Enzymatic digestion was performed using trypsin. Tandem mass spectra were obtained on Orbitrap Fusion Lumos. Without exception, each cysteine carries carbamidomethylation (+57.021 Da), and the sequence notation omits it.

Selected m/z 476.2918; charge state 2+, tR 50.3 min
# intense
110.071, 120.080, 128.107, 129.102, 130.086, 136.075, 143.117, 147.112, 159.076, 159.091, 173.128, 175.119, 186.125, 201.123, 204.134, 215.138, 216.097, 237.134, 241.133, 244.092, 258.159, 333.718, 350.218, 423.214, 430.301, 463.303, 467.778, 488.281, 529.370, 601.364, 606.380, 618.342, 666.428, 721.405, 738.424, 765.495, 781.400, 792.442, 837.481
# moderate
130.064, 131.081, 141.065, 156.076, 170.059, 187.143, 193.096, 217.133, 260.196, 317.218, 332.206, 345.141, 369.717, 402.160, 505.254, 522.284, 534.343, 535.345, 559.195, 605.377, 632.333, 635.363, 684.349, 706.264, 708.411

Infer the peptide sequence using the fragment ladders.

Precursor: m/z 476.2918; charge: 2+; neutral mass: 950.569 Da.

y ions, from the C-terminus, starting at water plus a proton (19.018):
y1 147.112: +128.094 = K
y2 204.134: +57.022 = G
y3 317.218: +113.084 = L/I
y4 430.301: +113.083 = L/I
y5 529.370: +99.069 = V
y6 666.428: +137.058 = H
y7 765.495: +99.067 = V
The last y ion falls 186.08 short of MH+, which corresponds to W

In the b series, reading runs from the N-terminus and begins at a proton (1.007):
b 423.214: +422.207 = a gap that this step does not resolve
b 522.284: +99.070 = V
b 635.363: +113.079 = L/I
Remainder from the last b ion to MH+ minus water: 298.20 = a gap that this step does not resolve

So the match is WVHVLIGK, and its mass works out to 950.570 Da. These steps cannot tell L from I.

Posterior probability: 99%
Peak assignments:
imm(H) 110.07
y1-H2O 129.10
y1-NH3 130.09
y1 147.11
imm(W) 159.09
y2-H2O 186.13
y2 204.13
a2 258.16
y3 317.22
y6++ 333.72
HVL internal 350.22
b3 423.21
y4 430.30
HVLI internal 463.30
prec-NH3++ 467.78
b4 522.28
y5 529.37
b5 635.36
y6 666.43
y7 765.50